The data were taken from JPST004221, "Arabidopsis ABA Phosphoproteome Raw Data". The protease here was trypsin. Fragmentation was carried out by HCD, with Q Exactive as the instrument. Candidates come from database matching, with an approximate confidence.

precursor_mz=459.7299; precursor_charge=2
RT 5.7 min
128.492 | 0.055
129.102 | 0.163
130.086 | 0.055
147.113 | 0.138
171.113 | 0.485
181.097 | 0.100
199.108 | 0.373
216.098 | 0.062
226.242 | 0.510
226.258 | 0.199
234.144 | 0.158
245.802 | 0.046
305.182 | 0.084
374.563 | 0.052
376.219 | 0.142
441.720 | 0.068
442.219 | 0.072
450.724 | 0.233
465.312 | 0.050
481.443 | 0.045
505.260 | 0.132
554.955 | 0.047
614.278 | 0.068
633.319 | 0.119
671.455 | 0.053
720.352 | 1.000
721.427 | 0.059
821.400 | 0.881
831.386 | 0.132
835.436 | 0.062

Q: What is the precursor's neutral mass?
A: A neutral mass of 917.445 Da follows from (m/z − 1.00728) × 2.

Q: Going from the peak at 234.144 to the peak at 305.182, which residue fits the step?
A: The gap is 71.038, which matches alanine (A), residue mass 71.037.

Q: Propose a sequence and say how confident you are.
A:
  PTSQEAASK (confidence 99%)

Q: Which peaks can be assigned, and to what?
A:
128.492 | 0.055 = unknown
129.102 | 0.163 = y1-18
130.086 | 0.055 = y1-17
147.113 | 0.138 = y1
171.113 | 0.485 = a2
181.097 | 0.100 = b2-18
199.108 | 0.373 = b2
216.098 | 0.062 = int SQ
226.242 | 0.510 = unknown
226.258 | 0.199 = unknown
234.144 | 0.158 = y2
245.802 | 0.046 = unknown
305.182 | 0.084 = y3
374.563 | 0.052 = unknown
376.219 | 0.142 = y4
441.720 | 0.068 = unknown
442.219 | 0.072 = unknown
450.724 | 0.233 = parent-18(2+)
465.312 | 0.050 = unknown
481.443 | 0.045 = unknown
505.260 | 0.132 = y5
554.955 | 0.047 = unknown
614.278 | 0.068 = b6
633.319 | 0.119 = y6
671.455 | 0.053 = unknown
720.352 | 1.000 = y7
721.427 | 0.059 = unknown
821.400 | 0.881 = y8
831.386 | 0.132 = unknown
835.436 | 0.062 = unknown

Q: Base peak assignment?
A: That peak, m/z 720.352, is y7: the last 7 residues (SQEAASK), charge 1+.

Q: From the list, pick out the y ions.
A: y1, y2, y3, y4, y5, y6, y7 and y8.